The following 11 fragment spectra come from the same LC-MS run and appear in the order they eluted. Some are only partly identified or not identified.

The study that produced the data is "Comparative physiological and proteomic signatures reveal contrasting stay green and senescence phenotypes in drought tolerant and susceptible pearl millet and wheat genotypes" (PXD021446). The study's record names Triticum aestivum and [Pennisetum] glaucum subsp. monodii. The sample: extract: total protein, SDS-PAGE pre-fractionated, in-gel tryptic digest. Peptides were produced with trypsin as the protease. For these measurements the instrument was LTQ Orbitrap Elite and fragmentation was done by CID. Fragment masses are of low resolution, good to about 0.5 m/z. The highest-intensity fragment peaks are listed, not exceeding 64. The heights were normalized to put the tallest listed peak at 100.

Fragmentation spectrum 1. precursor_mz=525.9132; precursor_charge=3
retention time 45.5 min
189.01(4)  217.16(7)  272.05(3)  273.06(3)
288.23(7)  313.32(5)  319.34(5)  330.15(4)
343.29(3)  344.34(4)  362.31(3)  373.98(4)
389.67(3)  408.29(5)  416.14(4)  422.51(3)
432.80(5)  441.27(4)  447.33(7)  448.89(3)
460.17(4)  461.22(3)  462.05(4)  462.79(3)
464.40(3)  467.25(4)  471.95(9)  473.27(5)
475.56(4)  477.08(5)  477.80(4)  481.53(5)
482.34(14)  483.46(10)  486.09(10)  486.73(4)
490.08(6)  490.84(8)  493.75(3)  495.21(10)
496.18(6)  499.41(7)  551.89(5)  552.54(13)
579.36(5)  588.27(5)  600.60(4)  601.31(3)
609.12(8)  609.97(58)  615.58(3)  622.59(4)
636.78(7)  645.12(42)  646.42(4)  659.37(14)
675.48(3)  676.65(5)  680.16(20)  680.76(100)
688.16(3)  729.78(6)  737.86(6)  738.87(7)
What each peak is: 645.12 [y11²⁺] | 680.76 [y12²⁺ +A] | 217.16 [b2 +TD] | 288.23 [b3 +A]
Shortlist:
* TDAADATDDK(carb)KEPR (confidence 0.75)
* TDAADATDDKK(carb)EPR (confidence 0.15)
Measured neutral mass: 1574.718 Da

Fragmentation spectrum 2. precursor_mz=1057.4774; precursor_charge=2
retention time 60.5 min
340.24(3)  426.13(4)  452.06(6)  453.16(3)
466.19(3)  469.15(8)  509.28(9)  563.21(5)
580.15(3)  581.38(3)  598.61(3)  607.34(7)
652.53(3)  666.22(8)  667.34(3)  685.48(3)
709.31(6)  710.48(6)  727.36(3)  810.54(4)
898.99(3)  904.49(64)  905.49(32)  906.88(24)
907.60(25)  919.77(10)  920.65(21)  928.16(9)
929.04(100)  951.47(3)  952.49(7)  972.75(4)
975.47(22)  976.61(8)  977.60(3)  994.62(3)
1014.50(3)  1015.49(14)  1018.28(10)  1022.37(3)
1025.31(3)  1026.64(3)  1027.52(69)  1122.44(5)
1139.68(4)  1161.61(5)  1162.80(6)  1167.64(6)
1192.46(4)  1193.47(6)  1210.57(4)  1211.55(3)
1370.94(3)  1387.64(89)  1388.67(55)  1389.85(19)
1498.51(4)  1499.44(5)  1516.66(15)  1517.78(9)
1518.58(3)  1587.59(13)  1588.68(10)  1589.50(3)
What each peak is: 607.34 [y5] | 904.49 [y8 +PAE] | 975.47 [y9 +A] | 1161.61 [y11 +DA] | 1387.64 [y13 +PE] | 1516.66 [y14 +E] | 1587.59 [y15 +A] | 727.36 [b6] | 1210.57 [b11] | 509.28 [b4-H2O] | 709.31 [b6-H2O] | 1122.44 [b10-NH3] | 1192.46 [b11-H2O] | 1193.47 [b11-NH3] | 905.49 [y8 M+1] | 976.61 [y9 M+1] | 1211.55 [b11 M+1] | 1388.67 [y13 M+1] | 1517.78 [y14 M+1] | 1588.68 [y15 M+1]
Shortlist:
* EEPK(carb)AEPEDAAPAEETTTR (confidence 0.75)
* (carb)-EEPKAEPEDAAPAEETTTR (confidence 0.15)
Measured neutral mass: 2112.940 Da

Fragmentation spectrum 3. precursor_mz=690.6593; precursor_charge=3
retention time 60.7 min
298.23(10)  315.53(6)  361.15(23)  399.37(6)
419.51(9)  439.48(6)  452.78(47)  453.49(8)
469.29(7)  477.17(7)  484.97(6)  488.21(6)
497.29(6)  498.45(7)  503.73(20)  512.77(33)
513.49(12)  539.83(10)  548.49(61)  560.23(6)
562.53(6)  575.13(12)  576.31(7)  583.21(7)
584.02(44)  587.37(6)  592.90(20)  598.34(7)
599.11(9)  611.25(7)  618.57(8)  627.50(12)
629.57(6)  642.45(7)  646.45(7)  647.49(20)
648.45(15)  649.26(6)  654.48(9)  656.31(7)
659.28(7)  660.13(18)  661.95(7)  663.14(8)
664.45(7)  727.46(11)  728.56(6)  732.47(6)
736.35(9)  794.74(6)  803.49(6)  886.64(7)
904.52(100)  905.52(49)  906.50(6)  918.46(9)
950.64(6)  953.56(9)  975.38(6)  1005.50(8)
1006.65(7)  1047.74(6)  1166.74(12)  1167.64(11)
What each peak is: 736.35 [y6] | 904.52 [y8 +PA] | 452.78 [y8²⁺] | 598.34 [b5] | 727.46 [b6 +E] | 953.56 [b8 +PE] | 512.77 [b9²⁺ +A] | 548.49 [b10²⁺ +A] | 1166.74 [b11 +A] | 584.02 [b11²⁺] | 732.47 [b14²⁺ +PAE] | 575.13 [b11-H2O²⁺] | 728.56 [b6 M+1] | 905.52 [y8 M+1] | 1167.64 [b11 M+1]
Shortlist:
* EEPK(carb)AEPEAAAPAEETTTR (confidence 0.70)
* (carb)-EEPKAEPEAAAPAEETTTR (confidence 0.15)
Measured neutral mass: 2068.956 Da

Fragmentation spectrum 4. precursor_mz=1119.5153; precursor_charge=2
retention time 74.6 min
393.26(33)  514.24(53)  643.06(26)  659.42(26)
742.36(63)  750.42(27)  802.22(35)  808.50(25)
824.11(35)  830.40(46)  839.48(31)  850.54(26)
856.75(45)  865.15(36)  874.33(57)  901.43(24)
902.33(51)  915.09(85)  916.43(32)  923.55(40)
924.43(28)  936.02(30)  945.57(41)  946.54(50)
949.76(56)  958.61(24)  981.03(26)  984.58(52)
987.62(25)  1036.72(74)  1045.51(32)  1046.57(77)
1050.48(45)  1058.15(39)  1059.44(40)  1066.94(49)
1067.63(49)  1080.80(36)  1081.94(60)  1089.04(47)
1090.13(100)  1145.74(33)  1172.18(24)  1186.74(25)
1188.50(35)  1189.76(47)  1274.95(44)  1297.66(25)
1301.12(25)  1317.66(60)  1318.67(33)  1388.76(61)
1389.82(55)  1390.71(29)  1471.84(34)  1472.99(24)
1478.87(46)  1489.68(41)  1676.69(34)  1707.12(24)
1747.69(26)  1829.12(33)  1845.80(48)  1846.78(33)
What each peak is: 393.26 [y4] | 850.54 [y9] | 1050.48 [y11 +EA] | 1478.87 [y14 +KEK(carb)] | 1707.12 [y16 +EV] | 1188.50 [b10] | 1317.66 [b11 +E] | 659.42 [b11²⁺] | 1388.76 [b12 +A] | 1489.68 [b13 +T] | 1845.80 [b17] | 514.24 [b5-H2O] | 643.06 [b6-H2O] | 742.36 [b7-H2O] | 1318.67 [b11 M+1] | 1389.82 [b12 M+1] | 1846.78 [b17 M+1]
Shortlist:
* EVSSEEVKEK(carb)EATADAVSAES (confidence 0.40)
Measured neutral mass: 2237.016 Da

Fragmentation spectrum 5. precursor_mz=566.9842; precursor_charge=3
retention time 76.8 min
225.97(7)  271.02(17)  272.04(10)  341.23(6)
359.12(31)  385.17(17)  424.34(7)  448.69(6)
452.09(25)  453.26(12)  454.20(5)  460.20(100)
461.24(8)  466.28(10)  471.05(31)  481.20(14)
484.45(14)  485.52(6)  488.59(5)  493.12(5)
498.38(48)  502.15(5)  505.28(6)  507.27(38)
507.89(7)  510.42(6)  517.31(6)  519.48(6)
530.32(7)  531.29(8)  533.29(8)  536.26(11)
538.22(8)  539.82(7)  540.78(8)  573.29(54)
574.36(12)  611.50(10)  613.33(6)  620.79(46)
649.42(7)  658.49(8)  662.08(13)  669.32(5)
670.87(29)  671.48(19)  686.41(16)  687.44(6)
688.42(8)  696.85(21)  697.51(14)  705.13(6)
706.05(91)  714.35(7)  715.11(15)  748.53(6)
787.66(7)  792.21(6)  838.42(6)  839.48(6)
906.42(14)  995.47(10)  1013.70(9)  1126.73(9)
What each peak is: 359.12 [y3 +SPR] | 460.20 [y4 +T] | 573.29 [y5 +L] | 686.41 [y6 +L] | 715.11 [y13²⁺] | 271.02 [b2 +K(carb)V] | 481.20 [b4 +PL] | 507.27 [b9²⁺] | 620.79 [b11²⁺ +LL] | 670.87 [b12²⁺ +T] | 714.35 [b13²⁺ +S] | 341.23 [y3-H2O] | 385.17 [y7-H2O²⁺] | 995.47 [b9-H2O] | 498.38 [b9-H2O²⁺] | 611.50 [b11-H2O²⁺] | 461.24 [y4 M+1] | 574.36 [y5 M+1] | 687.44 [y6 M+1]
Shortlist:
* K(carb)VPLTSDQTLLTSPR (confidence 0.80)
* (carb)-KVPLTSDQTLLTSPR (confidence 0.05)
Measured neutral mass: 1697.931 Da

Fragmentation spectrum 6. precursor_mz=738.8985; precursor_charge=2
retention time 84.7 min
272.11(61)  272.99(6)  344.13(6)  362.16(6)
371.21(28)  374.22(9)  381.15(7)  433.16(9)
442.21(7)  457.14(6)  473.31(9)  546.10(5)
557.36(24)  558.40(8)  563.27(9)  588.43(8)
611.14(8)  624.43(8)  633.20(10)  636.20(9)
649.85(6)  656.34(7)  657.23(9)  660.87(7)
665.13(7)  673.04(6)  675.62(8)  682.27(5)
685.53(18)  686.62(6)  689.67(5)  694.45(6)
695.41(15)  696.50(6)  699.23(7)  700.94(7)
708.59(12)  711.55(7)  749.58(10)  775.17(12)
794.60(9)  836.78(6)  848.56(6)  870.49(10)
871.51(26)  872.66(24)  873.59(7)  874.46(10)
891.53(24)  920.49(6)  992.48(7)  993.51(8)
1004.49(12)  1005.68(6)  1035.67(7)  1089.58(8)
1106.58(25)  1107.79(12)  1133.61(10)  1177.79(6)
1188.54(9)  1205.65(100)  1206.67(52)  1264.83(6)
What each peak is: 272.11 [y2 +PR] | 371.21 [y3 +V] | 442.21 [y4 +A] | 557.36 [y5 +D] | 891.53 [y7 +YK(carb)] | 1004.49 [y8 +L] | 1133.61 [y9 +E] | 344.13 [b3 +IVM] | 473.31 [b4 +E] | 920.49 [b7 +LYK(carb)] | 1035.67 [b8 +D] | 1106.58 [b9 +A] | 1205.65 [b10 +V] | 874.46 [y7-NH3] | 1089.58 [b9-NH3] | 1188.54 [b10-NH3] | 1005.68 [y8 M+1] | 1206.67 [b10 M+1]
Shortlist:
* IVMELYK(carb)DAVPR (confidence 0.90)
Mods: carbamylation on K7; Measured neutral mass: 1475.782 Da

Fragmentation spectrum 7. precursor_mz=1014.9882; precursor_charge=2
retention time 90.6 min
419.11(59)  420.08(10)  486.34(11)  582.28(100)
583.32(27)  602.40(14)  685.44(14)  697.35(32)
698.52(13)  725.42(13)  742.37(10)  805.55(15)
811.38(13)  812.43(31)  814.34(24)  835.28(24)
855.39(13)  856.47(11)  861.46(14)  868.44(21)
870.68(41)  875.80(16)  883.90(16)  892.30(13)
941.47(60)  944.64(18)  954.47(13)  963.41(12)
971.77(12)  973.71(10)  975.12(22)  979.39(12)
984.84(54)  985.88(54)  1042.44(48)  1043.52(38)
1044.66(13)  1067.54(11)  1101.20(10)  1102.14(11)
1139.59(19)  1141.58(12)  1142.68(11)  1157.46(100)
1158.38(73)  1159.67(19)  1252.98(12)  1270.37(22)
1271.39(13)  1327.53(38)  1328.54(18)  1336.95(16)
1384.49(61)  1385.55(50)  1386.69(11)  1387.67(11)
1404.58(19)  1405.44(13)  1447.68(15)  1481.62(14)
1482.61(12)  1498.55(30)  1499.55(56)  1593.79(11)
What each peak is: 419.11 [y3 +PFR] | 582.28 [y4 +Y] | 697.35 [y5 +D] | 812.43 [y6 +D] | 941.47 [y7 +E] | 1042.44 [y8 +T] | 1157.46 [y9 +D] | 1270.37 [y10 +I] | 1327.53 [y11 +G] | 1384.49 [y12 +G] | 1498.55 [y13 +N] | 835.28 [y14²⁺ +K(carb)] | 1447.68 [b13] | 1481.62 [y13-NH3] | 685.44 [b6-NH3] | 742.37 [b7-NH3] | 855.39 [b8-NH3] | 1593.79 [b14-NH3] | 420.08 [y3 M+1] | 583.32 [y4 M+1] | 698.52 [y5 M+1] | 1043.52 [y8 M+1] | 1158.38 [y9 M+1] | 1271.39 [y10 M+1] | 1328.54 [y11 M+1] | 1385.55 [y12 M+1] | 1482.61 [y13-NH3 M+1]
Shortlist:
* FVIK(carb)NGGIDTEDDYPFR (confidence 0.85)
Mods: carbamylation on K4; Measured neutral mass: 2027.962 Da

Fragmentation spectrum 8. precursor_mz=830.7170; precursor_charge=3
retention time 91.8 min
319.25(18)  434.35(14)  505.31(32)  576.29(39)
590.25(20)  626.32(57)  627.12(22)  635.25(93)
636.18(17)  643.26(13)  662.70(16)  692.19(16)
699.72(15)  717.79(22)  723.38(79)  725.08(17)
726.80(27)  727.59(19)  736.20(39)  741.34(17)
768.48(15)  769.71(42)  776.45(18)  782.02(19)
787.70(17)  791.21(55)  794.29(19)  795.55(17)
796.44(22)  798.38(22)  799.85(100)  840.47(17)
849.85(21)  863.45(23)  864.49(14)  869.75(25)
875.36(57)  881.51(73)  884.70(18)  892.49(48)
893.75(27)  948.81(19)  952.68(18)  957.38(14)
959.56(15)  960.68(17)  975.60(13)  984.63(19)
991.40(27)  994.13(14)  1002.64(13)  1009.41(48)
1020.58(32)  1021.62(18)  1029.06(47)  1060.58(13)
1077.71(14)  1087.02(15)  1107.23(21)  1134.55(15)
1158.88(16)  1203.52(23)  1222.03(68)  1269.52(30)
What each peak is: 319.25 [y3 +GSR] | 434.35 [y4 +D] | 505.31 [y5 +A] | 576.29 [y6 +A] | 723.38 [y7 +F] | 881.51 [y9 +GT] | 1009.41 [y11 +GA] | 1269.52 [y13 +PY] | 635.25 [y13²⁺] | 736.20 [y16²⁺ +GGS] | 799.85 [y17²⁺ +Q] | 892.49 [b7] | 1020.58 [b8 +Q] | 1134.55 [b10 +GG] | 741.34 [b13²⁺ +SPY] | 769.71 [b14²⁺ +G] | 884.70 [b17²⁺ +AGT] | 1029.06 [b20²⁺ +FAA] | 1158.88 [b23²⁺ +DGS] | 863.45 [y9-H2O] | 1060.58 [b9-NH3] | 1203.52 [b11-H2O] | 796.44 [b15-H2O²⁺] | 984.63 [b19-H2O²⁺] | 1077.71 [b21-H2O²⁺ or b9] | 1021.62 [b8 M+1]
Shortlist:
* LFDMDK(carb)VQGGSPYGAGTFAADGSR (confidence 0.90)
Mods: carbamylation on K6; Measured neutral mass: 2489.129 Da

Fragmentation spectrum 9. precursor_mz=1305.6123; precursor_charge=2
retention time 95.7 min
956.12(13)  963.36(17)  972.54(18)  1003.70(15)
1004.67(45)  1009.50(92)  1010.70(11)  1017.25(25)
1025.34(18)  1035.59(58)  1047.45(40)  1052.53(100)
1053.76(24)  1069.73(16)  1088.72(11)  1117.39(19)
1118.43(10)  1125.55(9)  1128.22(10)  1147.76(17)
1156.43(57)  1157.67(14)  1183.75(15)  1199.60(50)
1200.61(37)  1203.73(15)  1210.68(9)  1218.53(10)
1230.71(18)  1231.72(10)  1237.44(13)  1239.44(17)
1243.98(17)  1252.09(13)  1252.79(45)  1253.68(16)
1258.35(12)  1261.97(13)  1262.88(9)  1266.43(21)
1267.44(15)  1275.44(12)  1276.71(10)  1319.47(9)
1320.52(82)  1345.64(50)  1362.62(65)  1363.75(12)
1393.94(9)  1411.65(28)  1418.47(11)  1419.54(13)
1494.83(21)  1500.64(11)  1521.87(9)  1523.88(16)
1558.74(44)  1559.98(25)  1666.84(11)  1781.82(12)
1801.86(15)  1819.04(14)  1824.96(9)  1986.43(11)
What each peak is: 1052.53 [y8] | 1199.60 [y9 +F] | 1362.62 [y10 +Y] | 1824.96 [y14] | 1411.65 [b13] | 1558.74 [b14 +F] | 1345.64 [y10-NH3] | 1801.86 [b16-NH3] | 1200.61 [y9 M+1] | 1363.75 [y10 M+1]
Shortlist:
* FNIVSPGADM(ox)TVYFPYTETDK(carb)R (confidence 0.35)
Measured neutral mass: 2609.210 Da

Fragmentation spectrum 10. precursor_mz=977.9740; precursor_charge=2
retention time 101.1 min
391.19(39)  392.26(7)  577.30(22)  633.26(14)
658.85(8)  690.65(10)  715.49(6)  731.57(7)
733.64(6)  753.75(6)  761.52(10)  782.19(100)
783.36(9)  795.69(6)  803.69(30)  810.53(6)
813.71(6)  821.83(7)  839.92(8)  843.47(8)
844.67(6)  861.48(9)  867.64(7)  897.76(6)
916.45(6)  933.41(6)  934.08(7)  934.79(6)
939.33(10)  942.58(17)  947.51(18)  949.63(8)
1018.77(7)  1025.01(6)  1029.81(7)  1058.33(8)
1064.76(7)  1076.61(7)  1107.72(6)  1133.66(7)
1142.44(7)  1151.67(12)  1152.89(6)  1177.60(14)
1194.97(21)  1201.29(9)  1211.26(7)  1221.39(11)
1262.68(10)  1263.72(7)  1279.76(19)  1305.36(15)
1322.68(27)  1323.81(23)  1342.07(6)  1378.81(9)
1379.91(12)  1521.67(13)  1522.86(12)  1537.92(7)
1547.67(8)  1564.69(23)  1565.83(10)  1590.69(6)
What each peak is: 391.19 [y3 +PFK] | 577.30 [y4 +W] | 861.48 [y6 +K(carb)L] | 1107.72 [y8 +DM] | 1322.68 [y10 +QS] | 803.69 [y13²⁺ +PSV] | 633.26 [b6] | 761.52 [b7 +Q] | 1564.69 [b13] | 843.47 [y6-H2O] | 1177.60 [y9-NH3] | 1547.67 [b13-NH3] | 392.26 [y3 M+1] | 1323.81 [y10 M+1] | 1565.83 [b13 M+1]
Shortlist:
* FSDPSVQSDMK(carb)LWPFK (confidence 0.90)
Mods: carbamylation on K11; Measured neutral mass: 1953.933 Da

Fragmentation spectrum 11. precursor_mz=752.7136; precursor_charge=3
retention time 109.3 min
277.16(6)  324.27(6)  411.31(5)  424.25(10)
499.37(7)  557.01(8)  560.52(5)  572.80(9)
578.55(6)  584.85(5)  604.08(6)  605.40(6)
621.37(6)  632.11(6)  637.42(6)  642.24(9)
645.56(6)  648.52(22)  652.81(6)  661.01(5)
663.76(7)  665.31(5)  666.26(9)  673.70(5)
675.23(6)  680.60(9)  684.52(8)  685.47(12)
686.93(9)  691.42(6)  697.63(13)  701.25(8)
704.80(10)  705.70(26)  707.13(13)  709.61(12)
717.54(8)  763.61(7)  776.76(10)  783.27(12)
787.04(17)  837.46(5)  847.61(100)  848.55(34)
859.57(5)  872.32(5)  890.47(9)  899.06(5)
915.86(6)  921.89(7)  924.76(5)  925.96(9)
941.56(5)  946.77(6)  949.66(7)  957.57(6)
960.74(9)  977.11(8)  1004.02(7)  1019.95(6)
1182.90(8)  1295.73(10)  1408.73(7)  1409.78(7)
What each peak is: 621.37 [y5] | 847.61 [y7 +PE] | 424.25 [y7²⁺] | 960.74 [y8 +L] | 572.80 [y10²⁺ +AL] | 925.96 [y17²⁺] | 277.16 [b2 +FE] | 941.56 [b8] | 1295.73 [b12] | 648.52 [b12²⁺] | 1408.73 [b13 +L] | 704.80 [b13²⁺] | 848.55 [y7 M+1] | 1409.78 [b13 M+1]
Shortlist:
* FEEPPEPDLGALLPEGFLER via the M+1 peak (confidence 0.90)
Mods: none; Measured neutral mass: 2255.119 Da (M+1 peak)